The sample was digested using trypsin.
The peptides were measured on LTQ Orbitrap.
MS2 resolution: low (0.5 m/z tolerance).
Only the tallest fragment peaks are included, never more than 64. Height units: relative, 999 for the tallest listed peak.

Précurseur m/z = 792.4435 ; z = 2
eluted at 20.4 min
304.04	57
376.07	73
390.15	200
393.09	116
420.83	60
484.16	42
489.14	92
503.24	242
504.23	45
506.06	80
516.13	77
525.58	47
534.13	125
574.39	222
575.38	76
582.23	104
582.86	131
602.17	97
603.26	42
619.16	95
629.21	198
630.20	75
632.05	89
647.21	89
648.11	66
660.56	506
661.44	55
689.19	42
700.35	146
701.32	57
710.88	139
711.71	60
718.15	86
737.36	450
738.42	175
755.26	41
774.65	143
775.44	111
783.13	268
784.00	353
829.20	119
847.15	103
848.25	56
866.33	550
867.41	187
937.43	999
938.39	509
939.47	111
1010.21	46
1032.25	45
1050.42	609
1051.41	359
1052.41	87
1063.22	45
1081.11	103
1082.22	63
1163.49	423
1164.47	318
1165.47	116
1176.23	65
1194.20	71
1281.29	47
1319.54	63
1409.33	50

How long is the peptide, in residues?
14 amino acid residues.

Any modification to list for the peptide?
No, nothing to report.

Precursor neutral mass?
First m/z − 1.00728, then × 2: 1582.872 Da.

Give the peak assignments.
y3 at 390.15; y4 at 503.24; y5 at 574.39; y6 at 737.36; y7 at 866.33; y8 at 937.43; y9 at 1050.42; y10 at 1163.49; y10^2 at 582.23; y11^2 at 632.05; y12 at 1319.54; y12^2 at 660.56; y13^2 at 710.88; b5 at 534.13; b6 at 647.21; b7 at 718.15; b8 at 847.15; b3-H2O at 304.04; b5-H2O at 516.13; b6-H2O at 629.21; b7-H2O at 700.35; a4 at 393.09; a6 at 619.16; precursor-H2O^2 at 783.13; y4+i at 504.23; y5+i at 575.38; b6-H2O+i at 630.20; b7-H2O+i at 701.32; y6+i at 738.42; y7+i at 867.41; y8+i at 938.39; y9+i at 1051.41; y10+i at 1164.47

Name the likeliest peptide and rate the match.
{"YTGVLLAEYALSKR": "firm"}

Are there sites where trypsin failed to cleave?
The chain stayed uncut after K13, which makes 1.

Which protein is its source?
Porin (GJQ57_19625, A0A7X2HQK6, Ralstonia pickettii), residues 318 to 331 (other genes whose proteins hold it: 2).

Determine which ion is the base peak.
m/z: 937.43 | Ion: y8 | Description: the last 8 residues (AEYALSKR), charge 1+